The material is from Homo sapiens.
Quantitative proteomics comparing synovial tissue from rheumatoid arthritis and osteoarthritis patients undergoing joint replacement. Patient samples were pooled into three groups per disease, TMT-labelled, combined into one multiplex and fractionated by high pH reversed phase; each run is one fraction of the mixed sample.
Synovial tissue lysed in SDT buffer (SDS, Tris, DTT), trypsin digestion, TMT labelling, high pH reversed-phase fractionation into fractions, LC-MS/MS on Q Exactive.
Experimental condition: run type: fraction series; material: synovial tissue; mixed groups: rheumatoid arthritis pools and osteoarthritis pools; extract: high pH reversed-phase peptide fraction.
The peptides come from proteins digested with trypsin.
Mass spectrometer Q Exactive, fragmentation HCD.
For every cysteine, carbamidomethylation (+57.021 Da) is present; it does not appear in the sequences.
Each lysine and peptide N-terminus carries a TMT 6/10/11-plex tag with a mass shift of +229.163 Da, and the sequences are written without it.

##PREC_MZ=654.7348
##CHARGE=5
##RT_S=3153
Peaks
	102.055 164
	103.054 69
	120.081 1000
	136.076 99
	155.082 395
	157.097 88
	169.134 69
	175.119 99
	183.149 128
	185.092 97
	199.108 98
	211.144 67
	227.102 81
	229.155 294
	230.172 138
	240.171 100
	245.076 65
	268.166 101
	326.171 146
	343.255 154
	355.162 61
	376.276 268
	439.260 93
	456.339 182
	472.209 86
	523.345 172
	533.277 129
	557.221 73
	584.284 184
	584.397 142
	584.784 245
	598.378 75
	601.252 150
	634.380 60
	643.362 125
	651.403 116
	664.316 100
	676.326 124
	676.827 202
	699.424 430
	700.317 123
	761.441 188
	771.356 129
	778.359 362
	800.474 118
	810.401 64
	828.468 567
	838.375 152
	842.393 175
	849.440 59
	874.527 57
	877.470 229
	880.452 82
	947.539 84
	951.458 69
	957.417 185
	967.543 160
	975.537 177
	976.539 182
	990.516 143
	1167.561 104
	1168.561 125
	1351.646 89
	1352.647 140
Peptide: SSEMNVLIPTEGGDFNEFPVPEQFK
P(correct): 0.90
Explained intensity: 29%
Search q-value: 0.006
Source protein: Adenylyl cyclase-associated protein 1 (CAP1, Q01518)
Protein positions: 434-458
Residues whose order the peaks leave open: S1-E3, V6-L7, I8-E22
Marked peaks: y1+ (376.276); y2+ (523.345); y3+ (651.403); b3+ (533.277); b4+ (664.316); b5+ (778.359); b7+ (990.516); y3-NH3+ (634.380); internal-VPE (326.171); internal-PEQ (355.162); internal-PTEGGD (557.221); imm(E) (102.055); imm(F) (120.081); intact tag (230.172)